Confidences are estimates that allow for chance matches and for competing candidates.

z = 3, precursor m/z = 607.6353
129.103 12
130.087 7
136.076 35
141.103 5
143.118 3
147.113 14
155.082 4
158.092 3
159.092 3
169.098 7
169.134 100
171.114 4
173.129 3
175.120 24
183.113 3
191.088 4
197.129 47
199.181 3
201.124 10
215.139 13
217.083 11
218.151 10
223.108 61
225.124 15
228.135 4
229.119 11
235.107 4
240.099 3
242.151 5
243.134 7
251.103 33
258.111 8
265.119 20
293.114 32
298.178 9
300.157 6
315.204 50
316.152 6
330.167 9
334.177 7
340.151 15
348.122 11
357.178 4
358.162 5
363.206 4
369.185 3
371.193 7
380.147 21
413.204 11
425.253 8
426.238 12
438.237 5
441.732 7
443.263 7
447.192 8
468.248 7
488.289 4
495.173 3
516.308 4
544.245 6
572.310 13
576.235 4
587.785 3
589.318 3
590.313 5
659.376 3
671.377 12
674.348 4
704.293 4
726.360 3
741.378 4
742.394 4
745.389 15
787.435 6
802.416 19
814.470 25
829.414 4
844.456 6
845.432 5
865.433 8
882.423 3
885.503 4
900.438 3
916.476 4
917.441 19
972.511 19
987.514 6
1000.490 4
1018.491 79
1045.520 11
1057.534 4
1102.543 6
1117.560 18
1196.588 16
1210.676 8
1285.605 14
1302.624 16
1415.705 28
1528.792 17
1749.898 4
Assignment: YEIIQEYPGPDANRR (99%)
PTMs: none | Chemical formula: C80H121N23O26 | Theoretical neutral mass: 1819.8853 Da | Precursor error: -0.7 ppm | Explained intensity: 26% | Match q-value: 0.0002 | Protein match: Aminodeoxyfutalosine synthase (mqnE1, A0ABY3Z389) | Neutral mass: 1819.884 Da
Assigned peaks: [(1018.491, "b8-H2O"), (136.076, "immonium Y"), (293.114, "b2"), (1415.705, "y12"), (175.120, "y1"), (265.119, "a2"), (1528.792, "y13"), (1302.624, "y11"), (1285.605, "y11-NH3"), (1045.520, "y9"), (865.433, "y8-NH3"), (447.192, "internal EYPG"), (371.193, "internal IQE"), (441.732, "y8^2"), (829.414, "y14^2"), (158.092, "y1-NH3"), (587.785, "y10^2")]

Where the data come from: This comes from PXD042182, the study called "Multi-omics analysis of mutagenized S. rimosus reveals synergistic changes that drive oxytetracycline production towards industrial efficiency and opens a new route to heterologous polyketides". The sample is from Streptomyces rimosus subsp. rimosus. Recorded for this sample: material: cells. Digested with trypsin. Instrument | Q Exactive HF. Multiply charged fragments may be listed at their singly charged m/z, since the data were charge-deconvoluted.